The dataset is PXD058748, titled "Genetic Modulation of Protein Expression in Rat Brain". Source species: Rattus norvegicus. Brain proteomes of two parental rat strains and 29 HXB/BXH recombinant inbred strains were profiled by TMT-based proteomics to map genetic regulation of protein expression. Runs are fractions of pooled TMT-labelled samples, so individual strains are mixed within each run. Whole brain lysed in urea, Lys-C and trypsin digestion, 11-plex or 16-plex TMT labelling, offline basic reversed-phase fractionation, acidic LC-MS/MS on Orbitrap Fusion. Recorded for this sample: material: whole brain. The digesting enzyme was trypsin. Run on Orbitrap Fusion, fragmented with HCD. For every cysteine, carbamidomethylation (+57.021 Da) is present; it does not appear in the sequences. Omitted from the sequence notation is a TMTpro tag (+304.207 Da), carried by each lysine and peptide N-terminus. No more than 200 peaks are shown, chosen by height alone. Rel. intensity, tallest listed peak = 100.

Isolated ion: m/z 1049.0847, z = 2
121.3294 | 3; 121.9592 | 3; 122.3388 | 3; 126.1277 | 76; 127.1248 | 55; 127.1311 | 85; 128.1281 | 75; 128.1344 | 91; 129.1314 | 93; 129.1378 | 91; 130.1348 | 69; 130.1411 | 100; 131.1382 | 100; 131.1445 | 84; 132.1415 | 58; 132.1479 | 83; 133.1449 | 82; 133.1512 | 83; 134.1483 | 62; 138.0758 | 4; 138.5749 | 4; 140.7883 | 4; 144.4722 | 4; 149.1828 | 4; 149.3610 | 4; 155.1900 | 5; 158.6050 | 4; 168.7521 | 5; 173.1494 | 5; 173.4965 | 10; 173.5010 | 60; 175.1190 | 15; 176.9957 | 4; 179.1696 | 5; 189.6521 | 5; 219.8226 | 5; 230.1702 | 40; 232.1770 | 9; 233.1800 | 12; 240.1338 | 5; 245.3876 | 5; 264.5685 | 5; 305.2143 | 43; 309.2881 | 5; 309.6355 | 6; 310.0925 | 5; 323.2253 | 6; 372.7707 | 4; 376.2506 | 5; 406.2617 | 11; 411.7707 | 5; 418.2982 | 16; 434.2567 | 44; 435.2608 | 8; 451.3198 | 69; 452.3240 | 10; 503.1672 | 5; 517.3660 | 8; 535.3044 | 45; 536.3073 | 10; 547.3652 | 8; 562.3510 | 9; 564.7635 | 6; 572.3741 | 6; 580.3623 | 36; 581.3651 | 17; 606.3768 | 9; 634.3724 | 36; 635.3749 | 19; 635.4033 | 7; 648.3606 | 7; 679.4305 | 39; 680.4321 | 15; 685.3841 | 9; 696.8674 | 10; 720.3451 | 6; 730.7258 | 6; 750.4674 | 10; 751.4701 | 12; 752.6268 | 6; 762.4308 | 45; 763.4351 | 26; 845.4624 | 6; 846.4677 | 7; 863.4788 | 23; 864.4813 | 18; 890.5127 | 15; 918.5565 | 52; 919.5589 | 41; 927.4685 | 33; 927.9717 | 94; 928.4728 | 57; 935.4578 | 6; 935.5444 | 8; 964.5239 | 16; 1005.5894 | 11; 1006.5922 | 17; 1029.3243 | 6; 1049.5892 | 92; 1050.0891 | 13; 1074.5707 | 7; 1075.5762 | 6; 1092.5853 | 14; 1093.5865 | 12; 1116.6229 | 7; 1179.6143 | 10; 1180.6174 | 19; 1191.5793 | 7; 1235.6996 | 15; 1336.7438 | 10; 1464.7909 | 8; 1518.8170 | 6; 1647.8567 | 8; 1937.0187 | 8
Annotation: y(1) = 451.3198, y(2) = 580.3623, y(3) = 679.4305, y(4) = 750.4674, y(6) = 918.5565, y(7) = 1005.5894, b(1) = 434.2567, b(2) = 535.3044, b(3) = 634.3724, b(4) = 762.4308, b(5) = 863.4788, b(6) = 964.5239, b(7) = 1092.5853, b(8) = 1179.6143, y(2)-H2O = 562.3510, y(8)-NH3 = 1116.6229, b(5)-H2O = 845.4624, b(7)-H2O = 1074.5707, a(1) = 406.2617, a(3) = 606.3768, PAA internal = 240.1338, whole tag = 305.2143, reporter ion = 126.1277, reporter ion = 127.1248, reporter ion = 127.1311, reporter ion = 128.1281, reporter ion = 128.1344, reporter ion = 129.1314, reporter ion = 129.1378, reporter ion = 130.1348, reporter ion = 130.1411, reporter ion = 131.1382, reporter ion = 131.1445, reporter ion = 132.1415, reporter ion = 132.1479, reporter ion = 133.1449, reporter ion = 133.1512, reporter ion = 134.1483, b(1)+i = 435.2608, y(1)+i = 452.3240, b(2)+i = 536.3073, y(2)+i = 581.3651, b(3)+i = 635.3749, y(3)+i = 680.4321, b(4)+i = 763.4351, b(5)+i = 864.4813, y(6)+i = 919.5589, b(7)-H2O+i = 1075.5762, b(7)+i = 1093.5865
Peptide matches:
- ETVQTTQSPAAVEK | 0.99
Mods: only the fixed ones; Monoisotopic mass: 2096.1610 Da; Precursor error: -3.0 ppm